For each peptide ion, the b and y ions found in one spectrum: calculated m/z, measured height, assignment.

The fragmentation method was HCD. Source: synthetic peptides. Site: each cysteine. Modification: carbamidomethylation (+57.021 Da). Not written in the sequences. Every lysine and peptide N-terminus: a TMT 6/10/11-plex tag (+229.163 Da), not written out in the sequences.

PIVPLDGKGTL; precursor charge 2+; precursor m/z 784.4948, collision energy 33
(132.102 1) [y1] (327.223 1) [b1]
(440.307 51) [b2] (515.311 2) [y8++]
(539.375 100) [b3] (564.845 2) [y9++]
(639.913 12) [b8++] (647.429 2) [y4]
(668.424 7) [b9++] (704.450 60) [y5]
(718.948 15) [b10++] (749.512 4) [b5]
(819.477 6) [y6] (864.539 39) [b6]
(932.561 2) [y7] (1029.614 89) [y8]
(1128.683 15) [y9] (1241.767 4) [y10]

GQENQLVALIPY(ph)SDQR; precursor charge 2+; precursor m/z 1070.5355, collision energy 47
(175.119 34) [y1] (287.192 27) [b1]
(303.178 100) [y2] (415.250 26) [b2]
(418.204 2) [y3] (505.237 2) [y4]
(544.293 24) [b3] (658.336 30) [b4]
(786.394 39) [b5] (845.319 6) [y6]
(899.478 20) [b6] (998.547 12) [b7]
(1069.584 6) [b8] (1182.668 1) [b9]

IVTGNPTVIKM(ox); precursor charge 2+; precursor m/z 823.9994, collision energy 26
(343.254 44) [b1] (442.323 40) [b2]
(523.311 20) [y2] (543.370 20) [b3]
(600.392 12) [b4] (636.395 16) [y3]
(714.435 60) [b5] (735.464 4) [y4]
(741.476 100) [b10++] (811.488 4) [b6]
(912.535 8) [b7] (933.564 40) [y6]
(1011.604 16) [b8] (1104.628 16) [y8]
(1124.688 16) [b9] (1205.676 28) [y9]
(1304.745 28) [y10]

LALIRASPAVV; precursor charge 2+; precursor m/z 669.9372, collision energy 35
(118.086 7) [y1] (217.155 33) [y2]
(343.254 68) [b1] (385.245 34) [y4]
(398.784 27) [b5++] (414.291 46) [b2]
(477.819 30) [b7++] (527.375 42) [b3]
(561.863 77) [b9++] (611.398 100) [b10++]
(640.460 23) [b4] (812.499 18) [y8]
(925.583 16) [y9] (996.620 79) [y10]
(1122.720 9) [b9]

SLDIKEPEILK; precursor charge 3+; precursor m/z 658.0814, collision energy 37
(317.202 18) [b1] (376.276 40) [y1]
(414.773 2) [y5++] (430.286 11) [b2]
(489.360 29) [y2] (508.331 29) [b5++]
(545.313 89) [b3] (572.853 85) [b6++]
(602.444 27) [y3] (621.379 5) [b7++]
(685.900 51) [b8++] (714.466 80) [y8++]
(731.486 7) [y4] (742.442 28) [b9++]
(771.979 13) [y9++] (798.984 19) [b10++]
(828.539 100) [y5] (957.582 16) [y6]
(1015.655 4) [b5] (1144.698 7) [b6]
(1314.840 2) [y7] (1370.793 3) [b8]
(1483.877 2) [b9]

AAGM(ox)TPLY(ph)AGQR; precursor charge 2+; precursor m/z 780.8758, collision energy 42
(175.119 83) [y1] (301.207 100) [b1]
(303.178 18) [y2] (360.199 22) [y3]
(372.244 55) [b2] (429.266 49) [b3]
(431.236 22) [y4] (442.705 2) [y7++]
(576.301 11) [b4] (674.266 7) [y5]
(677.349 13) [b5] (884.403 83) [y7]
(887.486 4) [b7] (985.450 10) [y8]

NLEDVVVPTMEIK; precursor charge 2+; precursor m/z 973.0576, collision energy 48
(344.213 56) [b1] (376.276 24) [y1]
(457.297 14) [b2] (489.360 10) [y2]
(586.340 14) [b3] (618.402 3) [y3]
(701.367 100) [b4] (749.443 2) [y4]
(800.435 23) [b5] (801.455 4) [y12++]
(850.491 1) [y5] (899.504 8) [b6]
(947.543 5) [y6] (998.572 1) [b7]